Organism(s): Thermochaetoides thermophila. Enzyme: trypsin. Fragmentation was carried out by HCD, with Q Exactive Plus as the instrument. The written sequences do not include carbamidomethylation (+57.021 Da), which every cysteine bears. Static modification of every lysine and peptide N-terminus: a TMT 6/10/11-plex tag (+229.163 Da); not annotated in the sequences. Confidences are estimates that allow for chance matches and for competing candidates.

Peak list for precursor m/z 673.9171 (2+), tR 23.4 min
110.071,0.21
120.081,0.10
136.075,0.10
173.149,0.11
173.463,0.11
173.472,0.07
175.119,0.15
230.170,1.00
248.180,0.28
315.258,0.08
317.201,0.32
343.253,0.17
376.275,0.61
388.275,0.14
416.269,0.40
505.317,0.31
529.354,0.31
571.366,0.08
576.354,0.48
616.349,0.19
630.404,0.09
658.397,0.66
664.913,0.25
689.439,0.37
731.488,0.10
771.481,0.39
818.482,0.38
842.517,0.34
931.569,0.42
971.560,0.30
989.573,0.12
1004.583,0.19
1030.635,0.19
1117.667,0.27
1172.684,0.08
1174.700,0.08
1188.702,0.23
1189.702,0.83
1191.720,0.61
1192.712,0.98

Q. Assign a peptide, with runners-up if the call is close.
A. SVLEIAEK (99%)

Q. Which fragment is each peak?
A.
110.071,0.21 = ?
120.081,0.10 = ?
136.075,0.10 = ?
173.149,0.11 = ?
173.463,0.11 = ?
173.472,0.07 = ?
175.119,0.15 = ?
230.170,1.00 = intact tag
248.180,0.28 = ?
315.258,0.08 = ?
317.201,0.32 = b1
343.253,0.17 = ?
376.275,0.61 = y1
388.275,0.14 = a2
416.269,0.40 = b2
505.317,0.31 = y2
529.354,0.31 = b3
571.366,0.08 = ?
576.354,0.48 = y3
616.349,0.19 = ?
630.404,0.09 = a4
658.397,0.66 = b4
664.913,0.25 = precursor-H2O²⁺
689.439,0.37 = y4
731.488,0.10 = ?
771.481,0.39 = b5
818.482,0.38 = y5
842.517,0.34 = b6
931.569,0.42 = y6
971.560,0.30 = b7
989.573,0.12 = ?
1004.583,0.19 = ?
1030.635,0.19 = y7
1117.667,0.27 = ?
1172.684,0.08 = ?
1174.700,0.08 = ?
1188.702,0.23 = ?
1189.702,0.83 = ?
1191.720,0.61 = ?
1192.712,0.98 = ?